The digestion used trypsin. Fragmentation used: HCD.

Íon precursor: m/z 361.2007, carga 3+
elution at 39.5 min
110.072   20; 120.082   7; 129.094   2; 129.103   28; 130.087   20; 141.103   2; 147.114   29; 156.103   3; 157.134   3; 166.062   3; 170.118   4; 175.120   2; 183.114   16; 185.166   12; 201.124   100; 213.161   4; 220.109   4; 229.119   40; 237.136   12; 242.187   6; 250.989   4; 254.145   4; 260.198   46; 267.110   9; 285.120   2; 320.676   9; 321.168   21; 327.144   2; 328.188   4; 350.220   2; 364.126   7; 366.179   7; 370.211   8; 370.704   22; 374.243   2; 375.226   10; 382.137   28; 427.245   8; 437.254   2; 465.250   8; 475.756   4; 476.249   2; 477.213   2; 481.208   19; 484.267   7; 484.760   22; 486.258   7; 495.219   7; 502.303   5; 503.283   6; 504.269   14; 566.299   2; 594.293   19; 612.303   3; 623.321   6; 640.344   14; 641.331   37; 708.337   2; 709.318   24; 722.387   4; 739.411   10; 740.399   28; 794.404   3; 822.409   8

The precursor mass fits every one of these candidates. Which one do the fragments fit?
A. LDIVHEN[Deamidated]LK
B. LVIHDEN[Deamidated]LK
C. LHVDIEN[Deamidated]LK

A. Count the b and y ions that match: 12 for A, 7 for B and 8 for C.

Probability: 90%
Peaks accounted for:
110.072	immonium H
129.103	y1-18
130.087	y1-17
147.114	y1
185.166	int. IV-28
201.124	a2
213.161	int. IV
229.119	b2
237.136	int. VH
242.187	y2-18
260.198	y2
267.110	int. HE
321.168	y5^2+
328.188	int. DIV
350.220	int. IVH
364.126	int. HEN[Deamidated]-18
366.179	int. VHE
370.704	y6^2+
375.226	y3
382.137	int. HEN[Deamidated]
427.245	y7^2+
465.250	int. DIVH
475.756	y8-18^2+
476.249	y8-17^2+
481.208	int. VHEN[Deamidated]
484.760	y8^2+
486.258	y4-18
504.269	y4
623.321	y5-18
641.331	y5
722.387	y6-18
740.399	y6
794.404	a7
822.409	b7